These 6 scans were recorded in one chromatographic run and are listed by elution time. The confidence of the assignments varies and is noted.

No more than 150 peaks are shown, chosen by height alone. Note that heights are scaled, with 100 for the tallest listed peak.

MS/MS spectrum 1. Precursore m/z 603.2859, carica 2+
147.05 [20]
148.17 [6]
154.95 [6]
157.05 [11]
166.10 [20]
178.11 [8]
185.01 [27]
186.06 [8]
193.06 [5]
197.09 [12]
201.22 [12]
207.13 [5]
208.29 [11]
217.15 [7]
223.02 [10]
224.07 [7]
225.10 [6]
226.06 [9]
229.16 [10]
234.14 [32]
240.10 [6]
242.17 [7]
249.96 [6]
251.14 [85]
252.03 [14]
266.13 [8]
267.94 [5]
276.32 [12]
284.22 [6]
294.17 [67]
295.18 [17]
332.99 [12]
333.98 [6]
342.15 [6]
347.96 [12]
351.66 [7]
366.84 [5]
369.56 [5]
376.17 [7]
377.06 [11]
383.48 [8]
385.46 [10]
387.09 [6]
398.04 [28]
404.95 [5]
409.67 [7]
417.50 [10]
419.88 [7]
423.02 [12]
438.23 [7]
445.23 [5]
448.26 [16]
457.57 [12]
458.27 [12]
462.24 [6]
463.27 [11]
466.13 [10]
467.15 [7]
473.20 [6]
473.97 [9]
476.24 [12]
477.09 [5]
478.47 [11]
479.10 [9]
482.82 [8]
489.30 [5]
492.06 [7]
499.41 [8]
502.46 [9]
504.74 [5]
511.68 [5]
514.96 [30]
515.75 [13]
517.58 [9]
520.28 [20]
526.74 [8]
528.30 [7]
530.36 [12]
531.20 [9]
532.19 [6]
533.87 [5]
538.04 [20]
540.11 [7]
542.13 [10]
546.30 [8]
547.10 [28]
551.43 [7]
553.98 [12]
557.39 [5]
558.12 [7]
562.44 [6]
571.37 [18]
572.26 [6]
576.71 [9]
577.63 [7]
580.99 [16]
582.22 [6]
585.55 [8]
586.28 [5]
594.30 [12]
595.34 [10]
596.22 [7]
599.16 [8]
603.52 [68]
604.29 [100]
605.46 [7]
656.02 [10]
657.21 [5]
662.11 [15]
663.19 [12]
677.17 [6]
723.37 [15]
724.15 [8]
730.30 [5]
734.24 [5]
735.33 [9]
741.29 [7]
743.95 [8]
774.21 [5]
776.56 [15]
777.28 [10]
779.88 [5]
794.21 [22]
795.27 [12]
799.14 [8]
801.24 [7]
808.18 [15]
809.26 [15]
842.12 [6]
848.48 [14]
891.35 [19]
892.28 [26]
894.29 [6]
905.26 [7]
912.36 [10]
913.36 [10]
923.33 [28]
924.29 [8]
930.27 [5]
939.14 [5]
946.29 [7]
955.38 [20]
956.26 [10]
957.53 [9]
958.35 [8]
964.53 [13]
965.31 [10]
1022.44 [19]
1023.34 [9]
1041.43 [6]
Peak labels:
y1	147.05
y2	294.17
y4	466.13
y8	955.38
y9^2	547.10
b2	251.14
b3	398.04
b8	912.36
b4-18	479.10
b8-18	894.29
b9-18	1041.43
a2	223.02
parent-18^2	594.30
y8 isotope	956.26
ID: LHM(ox)VQDGN(deam)FK, probability 90% or LHM(ox)VQ(deam)DGNFK, probability 10%
These differ only in where the modification sits.
Cleavages seen: 6 of 9; Protein match: N-acetyl-gamma-glutamyl-phosphate reductase (argC, D6GTX7); Residues: 196-205

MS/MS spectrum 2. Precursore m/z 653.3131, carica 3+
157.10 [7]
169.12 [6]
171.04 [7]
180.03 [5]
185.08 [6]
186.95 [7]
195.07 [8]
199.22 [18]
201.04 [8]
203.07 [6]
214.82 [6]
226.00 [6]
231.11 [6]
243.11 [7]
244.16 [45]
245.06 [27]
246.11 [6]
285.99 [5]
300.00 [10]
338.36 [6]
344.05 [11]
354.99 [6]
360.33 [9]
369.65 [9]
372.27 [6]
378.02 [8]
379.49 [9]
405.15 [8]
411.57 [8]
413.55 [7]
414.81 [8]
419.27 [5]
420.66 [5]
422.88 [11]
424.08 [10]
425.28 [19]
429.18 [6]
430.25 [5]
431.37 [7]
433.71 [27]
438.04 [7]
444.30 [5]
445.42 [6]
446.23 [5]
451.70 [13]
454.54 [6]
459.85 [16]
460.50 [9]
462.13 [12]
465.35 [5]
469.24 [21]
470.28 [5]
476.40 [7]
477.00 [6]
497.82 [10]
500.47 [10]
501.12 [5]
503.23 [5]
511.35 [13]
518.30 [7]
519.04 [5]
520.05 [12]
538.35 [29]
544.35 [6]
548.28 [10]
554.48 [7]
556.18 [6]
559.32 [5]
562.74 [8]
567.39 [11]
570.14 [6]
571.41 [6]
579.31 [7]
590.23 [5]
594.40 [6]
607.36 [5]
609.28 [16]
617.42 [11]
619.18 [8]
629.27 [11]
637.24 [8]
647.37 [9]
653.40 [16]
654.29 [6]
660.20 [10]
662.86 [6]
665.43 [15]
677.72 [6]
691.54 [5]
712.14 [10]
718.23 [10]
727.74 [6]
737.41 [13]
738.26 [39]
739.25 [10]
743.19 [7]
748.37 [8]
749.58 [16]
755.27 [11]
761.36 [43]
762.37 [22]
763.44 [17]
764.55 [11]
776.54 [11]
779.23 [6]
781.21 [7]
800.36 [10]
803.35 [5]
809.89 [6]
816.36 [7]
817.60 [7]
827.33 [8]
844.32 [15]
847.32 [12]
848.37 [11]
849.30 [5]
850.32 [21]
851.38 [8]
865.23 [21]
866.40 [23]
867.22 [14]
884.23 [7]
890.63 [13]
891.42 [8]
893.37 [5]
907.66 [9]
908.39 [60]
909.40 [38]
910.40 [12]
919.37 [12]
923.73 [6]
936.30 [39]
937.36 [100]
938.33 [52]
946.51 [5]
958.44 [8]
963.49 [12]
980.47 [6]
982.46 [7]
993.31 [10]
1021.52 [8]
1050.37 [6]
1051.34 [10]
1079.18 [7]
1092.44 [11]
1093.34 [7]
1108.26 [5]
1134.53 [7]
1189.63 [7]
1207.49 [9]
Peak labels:
y2	244.16
y4	444.30
y5	559.32
y6	660.20
y7	761.36
y8	908.39
y9	1021.52
y9^2	511.35
b2	231.11
b6	609.28
b7	738.26
b7^2	369.65
b8	866.40
b8^2	433.71
b9	937.36
b9^2	469.24
b9-18	919.37
a2	203.07
parent-18^3	647.37
b7 isotope	739.25
y7 isotope	762.37
b8 isotope	867.22
y8 isotope	909.40
b9 isotope	938.33
ID: DN(deam)GHIAEQAIM(ox)TTDTVPK, probability 95%
Cleavages seen: 11 of 17; Protein match: Arginine biosynthesis bifunctional protein ArgJ (argJ, D6GTX8); Residues: 145-162

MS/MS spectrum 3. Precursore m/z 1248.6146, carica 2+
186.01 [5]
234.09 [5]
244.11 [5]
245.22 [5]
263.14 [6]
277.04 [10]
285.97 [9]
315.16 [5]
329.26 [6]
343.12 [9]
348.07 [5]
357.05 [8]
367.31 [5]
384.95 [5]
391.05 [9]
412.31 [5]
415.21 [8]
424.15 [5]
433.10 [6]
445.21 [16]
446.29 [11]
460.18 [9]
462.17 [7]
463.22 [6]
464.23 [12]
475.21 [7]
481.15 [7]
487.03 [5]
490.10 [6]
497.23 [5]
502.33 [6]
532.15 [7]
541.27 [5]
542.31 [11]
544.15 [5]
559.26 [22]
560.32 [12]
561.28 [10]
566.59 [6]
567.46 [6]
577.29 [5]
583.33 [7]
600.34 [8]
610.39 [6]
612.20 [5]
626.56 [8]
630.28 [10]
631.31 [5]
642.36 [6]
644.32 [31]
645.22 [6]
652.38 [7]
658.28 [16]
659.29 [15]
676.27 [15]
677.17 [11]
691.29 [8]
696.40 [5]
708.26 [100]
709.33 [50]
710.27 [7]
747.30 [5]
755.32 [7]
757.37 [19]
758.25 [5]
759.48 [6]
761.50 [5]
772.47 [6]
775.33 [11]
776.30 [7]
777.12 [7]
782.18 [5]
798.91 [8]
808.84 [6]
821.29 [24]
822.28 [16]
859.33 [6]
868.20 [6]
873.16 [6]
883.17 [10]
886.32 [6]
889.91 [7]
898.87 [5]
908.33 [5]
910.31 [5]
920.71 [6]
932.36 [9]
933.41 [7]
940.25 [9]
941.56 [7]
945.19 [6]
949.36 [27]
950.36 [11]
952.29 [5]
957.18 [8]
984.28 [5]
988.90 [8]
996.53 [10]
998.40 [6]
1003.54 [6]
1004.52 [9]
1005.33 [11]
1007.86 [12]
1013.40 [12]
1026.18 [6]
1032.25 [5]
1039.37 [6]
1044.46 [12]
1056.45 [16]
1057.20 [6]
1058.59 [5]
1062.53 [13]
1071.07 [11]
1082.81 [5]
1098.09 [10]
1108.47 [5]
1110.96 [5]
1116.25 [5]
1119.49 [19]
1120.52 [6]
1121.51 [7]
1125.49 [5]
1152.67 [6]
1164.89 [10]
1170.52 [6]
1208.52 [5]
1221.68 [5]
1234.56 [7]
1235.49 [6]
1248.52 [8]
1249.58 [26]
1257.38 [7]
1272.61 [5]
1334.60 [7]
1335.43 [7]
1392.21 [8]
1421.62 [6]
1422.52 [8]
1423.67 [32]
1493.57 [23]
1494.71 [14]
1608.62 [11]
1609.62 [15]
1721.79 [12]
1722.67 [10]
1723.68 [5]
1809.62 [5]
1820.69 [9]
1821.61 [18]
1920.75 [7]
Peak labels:
y2	234.09
y4	464.23
y6	708.26
y7	821.29
y8	949.36
y9	1062.53
y10	1119.49
y11	1234.56
y13	1422.52
y14	1493.57
y15	1608.62
y16	1721.79
y17	1820.69
b2	277.04
b4	391.05
b5	490.10
b6	577.29
b7	676.27
b8	775.33
b10	1003.54
y6-17	691.29
y8-17	932.36
b6-18	559.26
b7-18	658.28
b8-18	757.37
b11-18	1056.45
a5	462.17
y9-18 or y20-18^2	1044.46
y6 isotope	709.33
b8-18 isotope	758.25
b8 isotope	776.30
y7 isotope	822.28
y8 isotope	950.36
y10 isotope	1120.52
y11 isotope	1235.49
y14 isotope	1494.71
y16 isotope	1722.67
ID: FEGGVSVVLDASTN(deam)GIQLPM(ox)ETSK, probability 95%
Cleavages seen: 17 of 23; Protein match: Basic membrane protein (HMPREF0389_01008, D6GQN3); Residues: 301-324

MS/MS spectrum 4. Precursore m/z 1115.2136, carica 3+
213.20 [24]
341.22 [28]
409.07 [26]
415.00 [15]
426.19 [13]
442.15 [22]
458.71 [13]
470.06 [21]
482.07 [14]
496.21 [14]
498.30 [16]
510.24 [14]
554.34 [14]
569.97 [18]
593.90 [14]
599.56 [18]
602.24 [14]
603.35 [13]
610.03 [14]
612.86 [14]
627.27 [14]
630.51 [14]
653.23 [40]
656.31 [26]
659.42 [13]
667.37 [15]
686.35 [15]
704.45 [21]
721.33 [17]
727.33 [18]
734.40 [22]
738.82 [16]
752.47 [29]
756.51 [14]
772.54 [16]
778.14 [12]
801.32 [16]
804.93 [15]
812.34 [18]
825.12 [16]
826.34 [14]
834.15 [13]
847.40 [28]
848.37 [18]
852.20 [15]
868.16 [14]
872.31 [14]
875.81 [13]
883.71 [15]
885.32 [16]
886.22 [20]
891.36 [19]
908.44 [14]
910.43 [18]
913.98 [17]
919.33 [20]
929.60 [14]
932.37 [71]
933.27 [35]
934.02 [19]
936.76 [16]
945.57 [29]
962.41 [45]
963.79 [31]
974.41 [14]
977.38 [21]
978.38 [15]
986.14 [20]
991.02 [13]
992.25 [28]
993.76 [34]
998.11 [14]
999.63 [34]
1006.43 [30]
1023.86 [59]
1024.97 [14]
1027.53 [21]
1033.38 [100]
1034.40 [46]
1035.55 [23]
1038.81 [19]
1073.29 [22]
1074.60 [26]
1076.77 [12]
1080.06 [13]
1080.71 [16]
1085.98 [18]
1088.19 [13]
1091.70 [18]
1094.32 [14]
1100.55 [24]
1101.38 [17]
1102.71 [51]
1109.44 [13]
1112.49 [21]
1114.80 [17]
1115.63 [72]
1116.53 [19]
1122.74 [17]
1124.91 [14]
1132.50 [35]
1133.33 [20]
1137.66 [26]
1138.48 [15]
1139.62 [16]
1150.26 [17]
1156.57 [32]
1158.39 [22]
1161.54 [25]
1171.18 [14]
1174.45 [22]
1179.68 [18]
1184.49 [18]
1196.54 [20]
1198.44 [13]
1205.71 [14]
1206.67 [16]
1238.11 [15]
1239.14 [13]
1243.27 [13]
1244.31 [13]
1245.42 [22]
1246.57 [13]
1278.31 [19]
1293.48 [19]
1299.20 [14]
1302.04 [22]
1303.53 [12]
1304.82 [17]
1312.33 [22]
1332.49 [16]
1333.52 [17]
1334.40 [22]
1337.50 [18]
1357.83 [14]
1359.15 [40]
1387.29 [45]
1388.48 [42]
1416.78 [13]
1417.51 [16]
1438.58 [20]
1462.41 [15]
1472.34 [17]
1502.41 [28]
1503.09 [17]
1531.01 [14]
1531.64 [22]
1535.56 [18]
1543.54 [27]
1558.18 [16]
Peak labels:
y6	734.40
y7	847.40
y8	962.41
y9	1033.38
y10	1132.50
y11	1246.57
y12	1333.52
y19^2	1137.66
y22^2	1302.04
y23^2	1359.15
y24^2	1387.29
y26^2	1502.41
b2	213.20
b3	341.22
b16^2	932.37
b17^2	1006.43
y5-18	602.24
y7 isotope	848.37
y9 isotope	1034.40
y10 isotope	1133.33
ID: IVQETGIESLRQTYMNFSNVADLNQSMVR, probability 90%
Cleavages seen: 14 of 28

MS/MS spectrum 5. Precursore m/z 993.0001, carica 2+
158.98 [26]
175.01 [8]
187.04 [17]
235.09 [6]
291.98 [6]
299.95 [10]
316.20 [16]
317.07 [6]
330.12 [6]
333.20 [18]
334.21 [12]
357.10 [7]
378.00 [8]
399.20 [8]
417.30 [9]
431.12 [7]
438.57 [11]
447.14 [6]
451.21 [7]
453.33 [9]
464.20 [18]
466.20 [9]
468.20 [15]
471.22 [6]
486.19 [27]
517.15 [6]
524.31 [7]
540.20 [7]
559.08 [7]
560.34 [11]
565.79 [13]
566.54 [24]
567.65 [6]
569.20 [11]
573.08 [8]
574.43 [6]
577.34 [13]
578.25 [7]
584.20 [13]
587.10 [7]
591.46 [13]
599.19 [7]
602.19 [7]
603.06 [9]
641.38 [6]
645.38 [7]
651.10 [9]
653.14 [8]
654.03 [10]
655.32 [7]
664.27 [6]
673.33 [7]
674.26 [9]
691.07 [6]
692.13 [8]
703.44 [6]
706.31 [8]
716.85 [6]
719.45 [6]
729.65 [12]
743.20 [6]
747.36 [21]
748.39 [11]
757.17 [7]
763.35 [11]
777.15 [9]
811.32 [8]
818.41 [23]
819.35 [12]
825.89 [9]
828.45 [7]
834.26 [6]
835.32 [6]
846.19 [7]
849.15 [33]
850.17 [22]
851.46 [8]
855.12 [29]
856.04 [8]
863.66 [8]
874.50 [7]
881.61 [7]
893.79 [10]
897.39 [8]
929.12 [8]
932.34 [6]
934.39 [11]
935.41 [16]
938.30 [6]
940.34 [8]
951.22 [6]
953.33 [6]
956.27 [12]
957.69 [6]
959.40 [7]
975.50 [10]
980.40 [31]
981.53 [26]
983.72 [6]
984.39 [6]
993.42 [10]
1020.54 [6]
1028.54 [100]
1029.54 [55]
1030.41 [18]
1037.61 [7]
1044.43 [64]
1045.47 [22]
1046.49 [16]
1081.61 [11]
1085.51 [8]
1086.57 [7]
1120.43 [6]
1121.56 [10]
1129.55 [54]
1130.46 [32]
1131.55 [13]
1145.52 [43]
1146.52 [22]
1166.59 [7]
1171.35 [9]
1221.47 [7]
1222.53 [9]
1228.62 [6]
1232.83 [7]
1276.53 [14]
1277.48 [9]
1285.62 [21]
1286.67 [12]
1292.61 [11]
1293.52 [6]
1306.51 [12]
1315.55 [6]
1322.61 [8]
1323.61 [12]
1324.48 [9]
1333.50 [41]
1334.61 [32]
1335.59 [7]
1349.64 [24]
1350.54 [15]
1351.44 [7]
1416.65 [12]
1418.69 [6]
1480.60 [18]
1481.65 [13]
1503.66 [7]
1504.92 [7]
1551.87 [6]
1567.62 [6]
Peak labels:
y1	175.01
y3	333.20
y4	464.20
y5	577.34
y7	747.36
y8	818.41
y9^2	466.20
y10	1028.54
y11	1129.55
y13	1333.50
y14	1480.60
y15	1567.62
b2	187.04
b3	316.20
b4	417.30
b6	651.10
b8	855.12
b9	956.27
b11	1166.59
y4-17	447.14
y6-17	673.33
y13-18	1315.55
b4-18	399.20
b5-18	486.19
b9-18	938.30
a2	158.98
y12 or b13-18	1276.53
y7 isotope	748.39
y8 isotope	819.35
b8 isotope	856.04
y10 isotope	1029.54
y11 isotope	1130.46
y13 isotope	1334.61
y14 isotope	1481.65
ID: SVETSM(ox)GFTPLAGLIMGTR via the M+1 peak, probability 95%
Cleavages seen: 14 of 18; Protein match: Acetate kinase (ackA, D6GU68); Residues: 223-241

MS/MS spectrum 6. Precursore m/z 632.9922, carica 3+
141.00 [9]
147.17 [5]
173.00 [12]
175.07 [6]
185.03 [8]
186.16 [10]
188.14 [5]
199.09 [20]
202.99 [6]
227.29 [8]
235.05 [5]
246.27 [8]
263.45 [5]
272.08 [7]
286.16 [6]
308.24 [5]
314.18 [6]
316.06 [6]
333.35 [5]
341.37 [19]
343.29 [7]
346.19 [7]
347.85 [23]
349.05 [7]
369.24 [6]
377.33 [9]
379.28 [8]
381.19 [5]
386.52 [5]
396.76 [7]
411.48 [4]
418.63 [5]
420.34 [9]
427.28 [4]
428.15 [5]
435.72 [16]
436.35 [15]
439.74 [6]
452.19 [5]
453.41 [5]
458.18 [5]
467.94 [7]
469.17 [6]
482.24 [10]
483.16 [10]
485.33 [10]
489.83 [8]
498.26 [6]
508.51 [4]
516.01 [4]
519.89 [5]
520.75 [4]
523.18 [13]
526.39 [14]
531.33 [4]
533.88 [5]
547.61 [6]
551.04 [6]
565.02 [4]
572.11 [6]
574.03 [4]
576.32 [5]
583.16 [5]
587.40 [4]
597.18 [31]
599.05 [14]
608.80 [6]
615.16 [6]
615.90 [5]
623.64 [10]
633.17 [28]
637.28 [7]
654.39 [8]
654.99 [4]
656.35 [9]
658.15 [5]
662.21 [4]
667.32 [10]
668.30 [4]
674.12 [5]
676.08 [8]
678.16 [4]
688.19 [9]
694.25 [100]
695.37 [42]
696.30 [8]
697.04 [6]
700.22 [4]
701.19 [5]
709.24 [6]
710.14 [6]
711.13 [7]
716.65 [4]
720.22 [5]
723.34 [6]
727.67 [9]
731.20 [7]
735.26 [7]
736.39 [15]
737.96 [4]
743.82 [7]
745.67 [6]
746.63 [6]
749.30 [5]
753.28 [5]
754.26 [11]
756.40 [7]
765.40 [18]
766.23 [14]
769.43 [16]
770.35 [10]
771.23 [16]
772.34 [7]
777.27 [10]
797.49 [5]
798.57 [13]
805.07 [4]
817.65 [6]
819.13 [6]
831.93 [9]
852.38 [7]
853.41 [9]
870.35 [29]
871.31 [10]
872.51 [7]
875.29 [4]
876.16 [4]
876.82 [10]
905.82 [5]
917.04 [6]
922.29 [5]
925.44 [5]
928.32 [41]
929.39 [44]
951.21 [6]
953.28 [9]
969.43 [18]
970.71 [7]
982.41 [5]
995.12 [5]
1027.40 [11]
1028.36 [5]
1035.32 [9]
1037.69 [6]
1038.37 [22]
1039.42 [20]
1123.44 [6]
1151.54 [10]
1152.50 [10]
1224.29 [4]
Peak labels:
y1	175.07
y5	597.18
y6	694.25
y7	765.40
y8	928.32
y9	1027.40
b7	700.22
b8	771.23
b9	870.35
b9^2	435.72
b10	969.43
b10^2	485.33
b8-18	753.28
b8-17	754.26
b6 or y11^2	599.05
y6 isotope	695.37
b8 isotope	772.34
b9 isotope	871.31
y9 isotope	1028.36
ID: NN(deam)GVNVTAVVYAPAFGFR, probability 75% or NNGVN(deam)VTAVVYAPAFGFR, probability 15% or N(deam)NGVNVTAVVYAPAFGFR, probability 5%
These differ only in where the modification sits.
Protein match: R-phenyllactate dehydratase, medium subunit (fldB, D6GTN5); Residues: 295-312

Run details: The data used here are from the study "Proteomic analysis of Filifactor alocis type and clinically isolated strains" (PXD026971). Organism of origin: Filifactor alocis. Digestion enzyme: trypsin. The instrument was Orbitrap Fusion, and the fragmentation method was HCD. The fragment scans are low resolution (about ±0.5 m/z).